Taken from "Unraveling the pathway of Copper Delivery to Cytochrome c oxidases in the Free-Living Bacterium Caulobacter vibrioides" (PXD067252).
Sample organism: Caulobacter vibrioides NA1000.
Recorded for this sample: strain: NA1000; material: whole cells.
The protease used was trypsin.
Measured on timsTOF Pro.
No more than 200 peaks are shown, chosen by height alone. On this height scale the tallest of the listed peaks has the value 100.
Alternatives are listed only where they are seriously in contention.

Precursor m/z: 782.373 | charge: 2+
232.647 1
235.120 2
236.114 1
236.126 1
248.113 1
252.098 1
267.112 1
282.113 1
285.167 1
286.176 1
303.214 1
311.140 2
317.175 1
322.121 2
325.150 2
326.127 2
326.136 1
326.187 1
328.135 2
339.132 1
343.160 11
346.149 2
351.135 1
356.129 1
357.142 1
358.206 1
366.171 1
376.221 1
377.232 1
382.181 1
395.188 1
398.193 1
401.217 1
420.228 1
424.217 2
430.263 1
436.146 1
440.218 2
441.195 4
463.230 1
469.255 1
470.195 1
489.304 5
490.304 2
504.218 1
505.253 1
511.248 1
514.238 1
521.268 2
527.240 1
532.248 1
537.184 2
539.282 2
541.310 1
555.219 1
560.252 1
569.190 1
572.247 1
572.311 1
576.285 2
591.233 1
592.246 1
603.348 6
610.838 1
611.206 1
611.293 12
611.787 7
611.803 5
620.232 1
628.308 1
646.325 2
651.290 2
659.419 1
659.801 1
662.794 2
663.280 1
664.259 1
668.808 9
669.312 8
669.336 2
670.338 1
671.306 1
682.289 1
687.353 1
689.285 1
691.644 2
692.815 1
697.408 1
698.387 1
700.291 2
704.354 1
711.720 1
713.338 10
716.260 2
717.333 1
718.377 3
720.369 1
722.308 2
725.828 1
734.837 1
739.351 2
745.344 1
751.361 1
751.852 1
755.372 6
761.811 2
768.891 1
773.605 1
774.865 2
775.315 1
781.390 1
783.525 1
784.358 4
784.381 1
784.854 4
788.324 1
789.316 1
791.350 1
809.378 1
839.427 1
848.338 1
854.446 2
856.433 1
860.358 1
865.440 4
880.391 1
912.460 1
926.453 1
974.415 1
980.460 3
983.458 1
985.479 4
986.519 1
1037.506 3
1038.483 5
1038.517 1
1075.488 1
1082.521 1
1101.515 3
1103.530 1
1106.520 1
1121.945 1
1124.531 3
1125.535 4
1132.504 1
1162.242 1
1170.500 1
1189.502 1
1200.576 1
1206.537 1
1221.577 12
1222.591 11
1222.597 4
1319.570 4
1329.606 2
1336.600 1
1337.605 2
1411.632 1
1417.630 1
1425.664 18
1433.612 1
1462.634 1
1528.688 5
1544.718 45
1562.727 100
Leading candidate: LNDPSGDFDNLGATK [99%]
Mods: none | Calculated mass: 1562.7213 Da | Share of listed intensity explained: 22% | Backbone bonds with an ion: 12 of 14 | Order not shown by the fragments: G12-T14
Fragment matches: 376.22 -> y4, 489.30 -> y5, 603.35 -> y6, 718.38 -> y7, 865.44 -> y8, 980.46 -> y9, 1037.51 -> y10, 1124.53 -> y11, 1221.58 -> y12, 611.29 -> y12^2, 1336.60 -> y13, 668.81 -> y13^2, 725.83 -> y14^2, 343.16 -> b3, 440.22 -> b4, 527.24 -> b5, 1417.63 -> b14, 358.21 -> y4-H2O, 424.22 -> y8-H2O^2, 1106.52 -> y11-H2O, 1319.57 -> y13-NH3, 659.80 -> y13-H2O^2, 1433.61 -> y14-NH3, 325.15 -> b3-H2O, 326.14 -> b3-NH3, 1170.50 -> b11-H2O, 357.14 -> internal DPSG, 490.30 -> y5 M+1, 669.31 -> y13^2 M+1, 1038.52 -> y10 M+1, 1125.54 -> y11 M+1
Likely co-fragmented peptide: HPEVDMVSFTGSTR [z=2] - 235.12 -> b2, 463.23 -> b4, 521.27 -> y5, 755.37 -> y7, 985.48 -> y9, 1425.66 -> y13